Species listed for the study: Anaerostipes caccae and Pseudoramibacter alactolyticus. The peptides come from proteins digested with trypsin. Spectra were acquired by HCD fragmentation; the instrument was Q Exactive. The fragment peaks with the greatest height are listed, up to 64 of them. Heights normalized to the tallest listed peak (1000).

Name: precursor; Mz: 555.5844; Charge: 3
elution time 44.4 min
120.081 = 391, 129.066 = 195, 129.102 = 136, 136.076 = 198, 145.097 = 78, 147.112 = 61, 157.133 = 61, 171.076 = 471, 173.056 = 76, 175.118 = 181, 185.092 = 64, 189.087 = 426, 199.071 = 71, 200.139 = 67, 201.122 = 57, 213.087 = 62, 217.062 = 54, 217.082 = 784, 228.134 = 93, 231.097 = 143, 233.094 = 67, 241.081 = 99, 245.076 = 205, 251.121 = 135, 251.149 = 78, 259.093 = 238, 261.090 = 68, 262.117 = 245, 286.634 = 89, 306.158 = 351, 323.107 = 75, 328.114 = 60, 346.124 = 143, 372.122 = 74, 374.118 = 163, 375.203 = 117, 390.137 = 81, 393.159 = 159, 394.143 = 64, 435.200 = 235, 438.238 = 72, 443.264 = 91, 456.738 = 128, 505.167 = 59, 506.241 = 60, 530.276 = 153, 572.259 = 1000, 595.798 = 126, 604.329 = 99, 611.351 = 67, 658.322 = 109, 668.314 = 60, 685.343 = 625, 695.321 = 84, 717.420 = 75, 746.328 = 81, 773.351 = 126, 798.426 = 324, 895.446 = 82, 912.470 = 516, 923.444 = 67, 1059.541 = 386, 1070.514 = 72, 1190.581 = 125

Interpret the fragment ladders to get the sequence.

Precursor (3+) at m/z 555.5844: neutral mass 1663.731 Da.

y series from the C-terminal end, starting value H2O + H+ (19.018):
y1 175.118: +156.100 = R
y2 306.158: +131.040 = M
y3 435.200: +129.042 = E
y4 572.259: +137.059 = H
y5 685.343: +113.084 = L/I
y6 798.426: +113.083 = L/I
y7 912.470: +114.044 = N
y8 1059.541: +147.071 = F
y9 1190.581: +131.040 = M
Last y ion to MH+: 474.16 = a gap, not read here

b ions, from the N-terminus, starting at a proton (1.007):
b2 217.082: +216.075 = a gap that may be D + T, or E + S (this step gives no order)
b3 346.124: +129.042 = E

From b 346.124, y 1190.581 and the neutral mass: 129.04 = E

Reading, N- to C-terminus: [216.075 Da]EEMFNLLHEMR (unresolved stretches are given as masses). Read L as L or I.

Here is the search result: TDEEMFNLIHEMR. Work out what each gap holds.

216.075 Da is TD, whose residues add up to 216.075.
Whole peptide: calculated 1663.733 Da, measured 1663.731.

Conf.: high, 99%
Assignments:
m/z 120.081: imm(F)
m/z 175.118: y1
m/z 189.087: a2
m/z 199.071: b2-H2O
m/z 200.139: int(NL-CO)
m/z 217.082: b2
m/z 228.134: int(NL)
m/z 231.097: int(EE-CO)
m/z 233.094: int(EM-CO)
m/z 241.081: int(EE-H2O)
m/z 245.076: int(DE)
m/z 251.149: int(IH)
m/z 259.093: int(EE)
m/z 261.090: int(EM)
m/z 262.117: int(FN)
m/z 286.634: y4^2
m/z 306.158: y2
m/z 328.114: b3-H2O
m/z 346.124: b3
m/z 374.118: int(DEE)
m/z 375.203: int(FNL)
m/z 393.159: int(MFN)
m/z 435.200: y3
m/z 456.738: y7^2
m/z 506.241: int(MFNL)
m/z 530.276: y8^2
m/z 572.259: y4
m/z 595.798: y9^2
m/z 668.314: y5-NH3
m/z 685.343: y5
m/z 773.351: y12-H2O^2
m/z 798.426: y6
m/z 895.446: y7-NH3
m/z 912.470: y7
m/z 1059.541: y8
m/z 1190.581: y9